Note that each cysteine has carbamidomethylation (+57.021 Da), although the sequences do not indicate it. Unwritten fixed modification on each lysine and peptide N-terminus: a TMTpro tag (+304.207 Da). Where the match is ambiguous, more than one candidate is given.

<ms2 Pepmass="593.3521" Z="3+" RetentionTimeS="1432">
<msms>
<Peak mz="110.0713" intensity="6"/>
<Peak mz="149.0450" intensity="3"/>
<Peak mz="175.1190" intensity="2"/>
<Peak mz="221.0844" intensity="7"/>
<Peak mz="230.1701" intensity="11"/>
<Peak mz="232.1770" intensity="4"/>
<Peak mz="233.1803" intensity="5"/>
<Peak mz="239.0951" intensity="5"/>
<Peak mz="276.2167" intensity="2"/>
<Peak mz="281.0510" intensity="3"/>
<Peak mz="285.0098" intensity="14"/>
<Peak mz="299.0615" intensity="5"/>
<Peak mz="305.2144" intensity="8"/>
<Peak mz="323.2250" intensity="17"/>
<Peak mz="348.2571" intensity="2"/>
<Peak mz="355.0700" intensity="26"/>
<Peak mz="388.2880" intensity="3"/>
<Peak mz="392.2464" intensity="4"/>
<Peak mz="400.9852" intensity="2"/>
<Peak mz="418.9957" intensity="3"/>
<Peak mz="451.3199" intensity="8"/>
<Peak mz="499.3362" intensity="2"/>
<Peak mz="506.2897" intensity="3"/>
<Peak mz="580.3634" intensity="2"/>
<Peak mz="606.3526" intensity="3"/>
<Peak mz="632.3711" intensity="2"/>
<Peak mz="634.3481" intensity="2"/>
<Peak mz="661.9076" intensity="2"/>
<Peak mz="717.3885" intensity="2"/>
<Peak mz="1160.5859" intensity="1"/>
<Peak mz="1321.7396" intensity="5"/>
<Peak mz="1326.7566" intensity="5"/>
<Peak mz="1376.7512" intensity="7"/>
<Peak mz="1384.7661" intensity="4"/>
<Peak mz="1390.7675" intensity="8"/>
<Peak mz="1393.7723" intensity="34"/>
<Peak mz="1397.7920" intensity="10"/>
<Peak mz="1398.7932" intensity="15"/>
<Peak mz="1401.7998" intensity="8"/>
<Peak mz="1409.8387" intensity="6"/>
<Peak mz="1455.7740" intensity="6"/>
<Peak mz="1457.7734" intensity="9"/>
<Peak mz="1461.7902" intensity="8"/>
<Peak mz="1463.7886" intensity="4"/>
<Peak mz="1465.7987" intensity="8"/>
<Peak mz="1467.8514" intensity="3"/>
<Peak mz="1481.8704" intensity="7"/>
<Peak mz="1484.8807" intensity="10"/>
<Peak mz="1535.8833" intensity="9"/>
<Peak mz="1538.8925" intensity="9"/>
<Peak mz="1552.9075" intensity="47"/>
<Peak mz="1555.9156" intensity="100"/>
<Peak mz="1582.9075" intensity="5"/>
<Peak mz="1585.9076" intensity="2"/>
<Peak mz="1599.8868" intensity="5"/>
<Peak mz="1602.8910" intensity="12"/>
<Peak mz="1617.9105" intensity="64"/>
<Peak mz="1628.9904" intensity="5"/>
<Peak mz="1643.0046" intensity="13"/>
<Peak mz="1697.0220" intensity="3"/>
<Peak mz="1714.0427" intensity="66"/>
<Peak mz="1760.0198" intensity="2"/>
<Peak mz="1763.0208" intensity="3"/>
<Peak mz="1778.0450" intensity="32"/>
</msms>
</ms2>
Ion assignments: tag ion 305.2144; b1 392.2464; y1 451.3199; y3²⁺ 499.3362; b2 506.2897; a3 606.3526; b3 634.3481; b4-CH4SO 717.3885; p 1778.0450
Assignment: SNQM[+15.9949]NKK
Reliability: 90%
Modified residues: oxidation on M4
Chemical formula: C57[13C]21H135N15[15N]6O22S
Precursor mass error: +0.4 ppm
Intensity explained: 9%
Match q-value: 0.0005
From protein: Dynamin-1 (Dnm1, P21575)
Protein positions: 503-509
Measured neutral mass: 1777.034 Da

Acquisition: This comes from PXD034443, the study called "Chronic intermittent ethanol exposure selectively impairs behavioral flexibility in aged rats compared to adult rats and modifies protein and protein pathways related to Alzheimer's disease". The sample comes from Rattus norvegicus. The sample: material: hippocampus; time: aged (70 weeks old at start); tmt mix: ethanol gavage and water gavage rats; fraction: 15. Proteolysis was carried out with trypsin. Instrument used: Q Exactive HF.